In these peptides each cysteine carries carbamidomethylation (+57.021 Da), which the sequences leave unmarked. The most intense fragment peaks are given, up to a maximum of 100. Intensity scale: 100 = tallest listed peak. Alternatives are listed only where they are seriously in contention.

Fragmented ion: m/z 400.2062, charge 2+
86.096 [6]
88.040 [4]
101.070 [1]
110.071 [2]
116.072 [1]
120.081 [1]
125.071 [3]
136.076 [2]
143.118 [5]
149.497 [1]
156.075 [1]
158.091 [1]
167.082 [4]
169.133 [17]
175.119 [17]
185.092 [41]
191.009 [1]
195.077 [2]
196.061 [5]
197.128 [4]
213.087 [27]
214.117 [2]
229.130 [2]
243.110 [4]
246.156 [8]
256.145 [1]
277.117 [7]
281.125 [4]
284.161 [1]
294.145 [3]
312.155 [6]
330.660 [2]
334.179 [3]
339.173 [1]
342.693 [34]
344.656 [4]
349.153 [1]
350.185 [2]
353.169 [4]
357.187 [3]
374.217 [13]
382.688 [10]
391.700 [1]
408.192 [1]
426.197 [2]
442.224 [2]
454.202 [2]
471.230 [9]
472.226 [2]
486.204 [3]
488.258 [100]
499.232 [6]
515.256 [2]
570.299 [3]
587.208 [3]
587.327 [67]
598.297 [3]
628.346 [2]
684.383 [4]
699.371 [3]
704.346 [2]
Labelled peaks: 175.12: y1 +R | 246.16: y2 +A | 374.22: y3 +Q | 488.26: y4 +N | 587.33: y5 +V | 684.38: y6 +P | 342.69: y6(2+) | 213.09: b2 +DP | 312.16: b3 +V | 426.20: b4 +N | 158.09: y1-NH3 | 229.13: y2-NH3 | 357.19: y3-NH3 | 471.23: y4-NH3 | 570.30: y5-NH3 | 334.18: y6-NH3(2+) | 195.08: b2-H2O | 294.15: b3-H2O | 408.19: b4-H2O | 88.04: a1 | 185.09: a2 | 284.16: a3 | 169.13: int. PV-CO | 197.13: int. PV | 214.12: int. VN | 243.11: int. NQ | 101.07: imm Q
Proposed sequence: DPVNQAR
Conf.: 99%
Calculated mass: 798.3984 Da
Explained intensity: 79%
Cleavages seen: 6 of 6
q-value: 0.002

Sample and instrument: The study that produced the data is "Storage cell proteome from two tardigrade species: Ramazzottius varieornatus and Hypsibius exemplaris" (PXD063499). Species listed for the study: Ramazzottius varieornatus and Hypsibius exemplaris. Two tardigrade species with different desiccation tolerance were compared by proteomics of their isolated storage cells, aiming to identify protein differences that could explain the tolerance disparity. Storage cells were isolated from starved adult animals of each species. Storage cells from 100 starved adults per replicate isolated in HBSS, filtered (35 µm), processed with iST kit (lysis, trypsin digestion); nanoLC C18 120 min gradient, Orbitrap Exploris 480 with FAIMS (CV -45/-60), DDA HCD. The sample: material: storage cells; treatment: starved 48 h. Proteins were subjected to digestion with trypsin. The fragmentation method was HCD, and the measurements were made on Orbitrap Exploris 480.